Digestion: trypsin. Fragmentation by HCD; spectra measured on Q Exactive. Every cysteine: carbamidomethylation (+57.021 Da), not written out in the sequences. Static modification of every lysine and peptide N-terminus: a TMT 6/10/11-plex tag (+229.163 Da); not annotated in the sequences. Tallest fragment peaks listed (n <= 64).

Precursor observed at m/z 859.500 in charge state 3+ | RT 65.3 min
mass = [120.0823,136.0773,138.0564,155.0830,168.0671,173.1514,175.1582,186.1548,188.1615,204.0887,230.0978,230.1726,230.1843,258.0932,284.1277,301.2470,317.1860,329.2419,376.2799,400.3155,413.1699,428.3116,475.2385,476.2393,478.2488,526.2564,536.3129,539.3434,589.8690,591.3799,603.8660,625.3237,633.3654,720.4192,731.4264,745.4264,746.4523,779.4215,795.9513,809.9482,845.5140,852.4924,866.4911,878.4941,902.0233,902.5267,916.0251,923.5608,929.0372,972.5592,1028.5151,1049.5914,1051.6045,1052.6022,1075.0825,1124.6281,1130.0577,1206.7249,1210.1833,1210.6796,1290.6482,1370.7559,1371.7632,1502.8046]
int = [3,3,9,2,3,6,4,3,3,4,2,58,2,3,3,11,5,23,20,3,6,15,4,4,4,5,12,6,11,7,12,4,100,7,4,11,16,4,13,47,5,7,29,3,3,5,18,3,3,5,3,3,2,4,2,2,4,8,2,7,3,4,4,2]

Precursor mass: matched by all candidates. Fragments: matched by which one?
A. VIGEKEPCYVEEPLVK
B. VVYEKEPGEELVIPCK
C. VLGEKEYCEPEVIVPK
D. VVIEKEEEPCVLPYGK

B fits best.

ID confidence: 0.99
Identified fragments: y1 376.2799 | y2 536.3129 | y3 633.3654 | y3^2 317.1860 | y4 746.4523 | y5 845.5140 | y10 1370.7559 | y12^2 929.0372 | y15^2 1124.6281 | b1 329.2419 | b2 428.3116 | b3 591.3799 | b4 720.4192 | b5^2 539.3434 | b6 1206.7249 | b6^2 603.8660 | b9^2 745.4264 | b10^2 809.9482 | b11^2 866.4911 | b12^2 916.0251 | b13^2 972.5592 | a1 301.2470 | a2 400.3155 | internal PG 155.0830 | internal PC-CO 230.0978 | internal PC 258.0932 | internal EPG 284.1277 | internal EPGE 413.1699 | internal PGEEL 526.2564 | internal PGEELV 625.3237 | internal YEKE 779.4215 | Imm-Y 136.0773 | cleaved tag 230.1726 | y10 isotope 1371.7632